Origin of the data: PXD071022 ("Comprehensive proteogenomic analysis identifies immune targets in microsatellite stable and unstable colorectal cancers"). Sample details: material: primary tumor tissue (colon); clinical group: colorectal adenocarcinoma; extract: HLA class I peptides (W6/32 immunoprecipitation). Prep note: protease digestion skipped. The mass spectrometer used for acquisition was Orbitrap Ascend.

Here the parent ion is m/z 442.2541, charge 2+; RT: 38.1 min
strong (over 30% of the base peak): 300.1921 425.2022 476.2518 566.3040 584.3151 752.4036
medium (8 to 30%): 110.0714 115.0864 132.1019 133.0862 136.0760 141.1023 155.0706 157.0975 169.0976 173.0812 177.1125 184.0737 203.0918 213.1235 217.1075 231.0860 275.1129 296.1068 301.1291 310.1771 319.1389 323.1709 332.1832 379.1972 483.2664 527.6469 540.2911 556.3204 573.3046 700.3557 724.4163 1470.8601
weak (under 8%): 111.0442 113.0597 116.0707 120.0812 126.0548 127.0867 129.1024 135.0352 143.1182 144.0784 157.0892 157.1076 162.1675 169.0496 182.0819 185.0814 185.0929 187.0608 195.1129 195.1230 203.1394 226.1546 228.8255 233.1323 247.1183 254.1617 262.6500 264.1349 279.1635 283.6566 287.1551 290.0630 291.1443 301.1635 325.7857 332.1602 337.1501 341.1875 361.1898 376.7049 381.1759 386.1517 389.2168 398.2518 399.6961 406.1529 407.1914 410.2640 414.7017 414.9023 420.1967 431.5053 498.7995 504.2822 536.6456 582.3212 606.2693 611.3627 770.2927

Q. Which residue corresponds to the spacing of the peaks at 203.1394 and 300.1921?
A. Gap: 97.0527 | Match: proline (P) | Residue mass: 97.0528

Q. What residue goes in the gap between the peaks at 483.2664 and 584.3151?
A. The gap comes to 101.0487. The residue that fits is threonine (T), residue mass 101.0477.

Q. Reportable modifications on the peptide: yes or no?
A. Negative.

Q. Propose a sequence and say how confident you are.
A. RPGTATPAL
Reliability: very strong
Runners-up: none in contention

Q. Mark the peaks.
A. {"132.1019": "y1", "203.1394": "y2", "233.1323": "b5-H2O(2+)", "254.1617": "b2", "283.6566": "b6-H2O(2+)", "300.1921": "y3", "332.1832": "b7-H2O(2+)", "341.1875": "b7(2+)", "376.7049": "b8(2+)", "483.2664": "b5", "556.3204": "a6", "566.3040": "b6-H2O", "584.3151": "b6", "752.4036": "b8"}

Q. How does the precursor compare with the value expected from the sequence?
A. Taking 442.2534 as the calculated m/z, the error equals +1.5 ppm.